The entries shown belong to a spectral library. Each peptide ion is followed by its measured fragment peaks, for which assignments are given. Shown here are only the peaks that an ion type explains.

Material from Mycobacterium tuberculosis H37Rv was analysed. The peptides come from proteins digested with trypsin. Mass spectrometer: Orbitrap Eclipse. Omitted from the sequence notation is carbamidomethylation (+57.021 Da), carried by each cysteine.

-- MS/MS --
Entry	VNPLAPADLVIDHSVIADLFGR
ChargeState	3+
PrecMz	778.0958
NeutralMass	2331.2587
ProductMz;Relative;ion
120.081;319;F immonium
169.097;711;int(AP)
183.149;3185;int(PL-CO)
186.123;549;a2
197.091;904;b2-NH3
211.143;3207;int(PL)
214.118;2142;b2
282.181;3049;int(PLA)
284.125;616;int(PAD)
311.171;426;b3
325.187;451;int(NPL)
396.223;599;y7²⁺
397.209;1309;int(PADL)
407.229;523;b4-NH3
424.258;527;b4
478.268;1042;b5-NH3
492.295;1344;y4
495.296;662;b5
496.278;1562;int(PADLV)
565.295;559;int(PLAPAD)
615.323;539;y11²⁺
678.362;1442;y6
707.057;1547;y20³⁺
721.406;478;y13²⁺
791.436;955;y7
835.452;876;y15²⁺
890.514;1139;y8
910.492;985;y17-H2O²⁺
910.992;1310;y17-NH3²⁺
919.495;10000;y17²⁺
955.012;5008;y18²⁺
977.540;1579;y9
1011.550;807;y19²⁺
1012.056;1540;y19²⁺ isotope
1060.079;2346;y20²⁺
1114.594;1605;y10
1229.630;1678;y11
1342.706;1756;y12
1442.791;561;b14
Posterior probability: 99%

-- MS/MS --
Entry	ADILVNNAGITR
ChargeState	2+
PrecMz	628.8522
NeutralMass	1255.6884
ProductMz;Relative;ion
159.076;235;a2
175.119;749;y1
185.165;815;int(LV-CO)
187.071;551;b2
199.180;746;int(IL-CO)
201.123;366;int(DI-CO)
213.160;436;int(LV)
214.120;157;int(VN)
227.175;703;int(IL)
229.119;208;int(DI)
259.140;248;y2-NH3
272.160;838;a3
276.166;822;y2
282.147;132;b3-H2O
300.156;4717;b3
328.160;148;int(VNN)
342.201;347;int(DIL)
357.149;135;int(NNAG)
385.245;653;a4
389.250;223;y3
413.240;2004;b4
446.273;1462;y4
479.273;137;y9²⁺
484.311;252;a5
512.304;469;b5
517.310;1228;y5
614.326;189;y6-NH3
631.352;1644;y6
728.370;862;y7-NH3
745.395;10000;y7
827.439;705;y8-NH3
844.463;9438;y8
957.546;4070;y9
1070.631;337;y10
Posterior probability: 99%

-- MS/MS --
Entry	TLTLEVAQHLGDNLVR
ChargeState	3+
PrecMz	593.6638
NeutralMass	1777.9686
ProductMz;Relative;ion
110.071;338;H immonium
175.119;620;y1
187.144;10000;a2
197.128;185;b2-H2O
200.103;123;int(AQ)
201.124;192;int(EV-CO)
215.139;2634;b2
229.119;130;int(EV)
243.134;412;int(LE)
251.152;113;int(HL)
274.188;149;y2
298.177;632;b3-H2O
299.174;182;int(VAQ)
316.188;618;b3
326.172;137;int(TLE-H2O)
337.163;176;int(AQH)
342.204;204;int(LEV)
344.183;1166;int(TLE)
387.272;101;y3
411.262;143;b4-H2O
413.243;117;int(LEVA)
443.252;341;int(TLEV)
462.259;1143;y8²⁺
488.271;141;b9-H2O²⁺
501.316;1231;y4
517.283;318;y9-H2O²⁺
517.777;684;y9-NH3²⁺
526.288;254;y9²⁺
561.807;1309;y10²⁺
587.662;435;precursor-H2O³⁺
611.341;1721;y11²⁺
616.343;285;y5
666.857;993;y12-H2O²⁺
673.365;3123;y6
675.863;2520;y12²⁺
723.896;154;y13-NH3²⁺
732.405;1797;y13²⁺
773.922;417;y14-H2O²⁺
774.420;536;y14-NH3²⁺
782.929;4573;y14²⁺
786.449;2296;y7
838.469;149;b8-H2O
839.471;246;y15²⁺
923.508;2751;y8
1034.543;269;y9-NH3
1051.566;1055;y9
1105.573;103;y10-NH3
1122.603;1547;y10
1221.674;472;y11
1350.716;315;y12
Posterior probability: 99%